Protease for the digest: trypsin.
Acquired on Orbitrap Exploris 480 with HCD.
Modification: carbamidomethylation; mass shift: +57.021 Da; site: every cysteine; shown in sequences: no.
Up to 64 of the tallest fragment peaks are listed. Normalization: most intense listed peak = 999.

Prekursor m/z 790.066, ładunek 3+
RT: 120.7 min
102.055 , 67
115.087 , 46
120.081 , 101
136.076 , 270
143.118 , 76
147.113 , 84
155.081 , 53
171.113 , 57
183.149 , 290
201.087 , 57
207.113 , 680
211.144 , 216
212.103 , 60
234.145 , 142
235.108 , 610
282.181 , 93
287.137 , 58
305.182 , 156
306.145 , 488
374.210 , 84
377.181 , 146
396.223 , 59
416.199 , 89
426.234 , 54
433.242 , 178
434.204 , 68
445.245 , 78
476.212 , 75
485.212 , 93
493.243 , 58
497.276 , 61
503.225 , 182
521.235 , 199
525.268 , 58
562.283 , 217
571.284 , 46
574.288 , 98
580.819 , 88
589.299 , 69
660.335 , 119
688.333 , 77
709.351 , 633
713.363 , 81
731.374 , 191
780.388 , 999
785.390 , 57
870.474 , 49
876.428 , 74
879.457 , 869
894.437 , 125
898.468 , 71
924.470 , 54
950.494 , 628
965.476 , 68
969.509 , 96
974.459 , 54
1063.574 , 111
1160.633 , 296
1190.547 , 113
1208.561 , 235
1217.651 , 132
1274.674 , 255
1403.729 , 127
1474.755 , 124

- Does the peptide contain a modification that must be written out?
  No, there is none to report.

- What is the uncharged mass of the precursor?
  Computed: 2367.176 Da. Method: (m/z − 1.00728) × 3.

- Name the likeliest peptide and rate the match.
  SFAAGSPLYAEGGPLAVAFEQASK, firm, 99%

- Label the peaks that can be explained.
  * 780.39 = y7
* 879.46 = y8
* 207.11 = a2
* 709.35 = y6
* 950.49 = y9
* 235.11 = b2
* 306.15 = b3
* 1160.63 = y11
* 183.15 = int PL-CO
* 136.08 = immonium Y
* 1274.67 = y13
* 1208.56 = b13
* 562.28 = y5
* 211.14 = int PL
* 521.24 = b6
* 731.37 = b8
* 503.23 = b6-H2O
* 433.24 = y4
* 305.18 = y3
* 377.18 = b4
* 234.15 = y2
* 1217.65 = y12
* 894.44 = b9
* 1474.76 = y15
* 1190.55 = b13-H2O
* 1063.57 = y10
* 120.08 = immonium F
* 574.29 = int PLYAE
* 282.18 = int PLA
* 580.82 = y11²⁺
* 147.11 = y1
* 374.21 = int PLY
* 713.36 = b8-H2O
* 445.25 = int PLYA
* 143.12 = int AV-CO
* 476.21 = int AFEQ
* 876.43 = b9-H2O
* 965.48 = b10
* 434.20 = b5
* 102.06 = immonium E
* 212.10 = int GGP
* 493.24 = a6
* 287.14 = int QAS
* 171.11 = int AV
* 201.09 = int AE
* 155.08 = int GP